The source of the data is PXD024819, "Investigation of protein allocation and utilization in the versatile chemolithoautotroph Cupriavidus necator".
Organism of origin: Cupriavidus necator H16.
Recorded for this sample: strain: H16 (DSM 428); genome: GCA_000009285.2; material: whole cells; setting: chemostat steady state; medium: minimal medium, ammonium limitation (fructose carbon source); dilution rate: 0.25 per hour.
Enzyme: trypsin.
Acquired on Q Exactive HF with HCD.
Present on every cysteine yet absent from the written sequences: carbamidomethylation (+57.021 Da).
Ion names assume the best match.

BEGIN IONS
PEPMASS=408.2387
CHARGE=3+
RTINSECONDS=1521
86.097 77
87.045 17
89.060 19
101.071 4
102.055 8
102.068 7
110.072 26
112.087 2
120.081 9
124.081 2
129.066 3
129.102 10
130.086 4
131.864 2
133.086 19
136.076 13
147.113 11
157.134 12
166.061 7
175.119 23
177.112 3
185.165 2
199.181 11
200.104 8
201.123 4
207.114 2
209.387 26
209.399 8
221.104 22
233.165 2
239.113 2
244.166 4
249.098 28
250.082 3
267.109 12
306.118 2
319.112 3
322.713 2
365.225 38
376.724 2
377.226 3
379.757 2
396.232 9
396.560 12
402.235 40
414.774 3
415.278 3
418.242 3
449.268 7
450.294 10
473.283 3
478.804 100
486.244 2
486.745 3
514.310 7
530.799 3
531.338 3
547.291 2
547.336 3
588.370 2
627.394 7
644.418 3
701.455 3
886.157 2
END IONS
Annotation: y(1) +R (175.119), y(4) +SLR (531.338), y(5) +L (644.418), y(5) 2+ (322.713), y(7) 2+ +AL (414.774), y(8) 2+ +A (450.294), y(9) 2+ +G (478.804), y(10) 2+ +H (547.336), y(10) 3+ (365.225), b(2) +EH (267.109), y(4)-NH3 (514.310), y(5)-NH3 (627.394), b(2)-H2O (249.098), b(3)-H2O (306.118), a(1) (102.055), a(2) (239.113), p-H2O 3+ (402.235), internal GA-CO (101.071), internal GA (129.066), internal GAA (200.104), internal LS (201.123), immonium L/I (86.097), immonium H (110.072), immonium R-NH3 (112.087), y(7) 2+ M+1 (415.278)
Best hit: EHGAALLSLRR, probability 99%
Theoretical neutral mass: 1221.6942 Da
Intensity explained: 60%
Cleavages seen: 7 of 10
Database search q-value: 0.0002
Species: Cupriavidus necator
Measured neutral mass: 1221.694 Da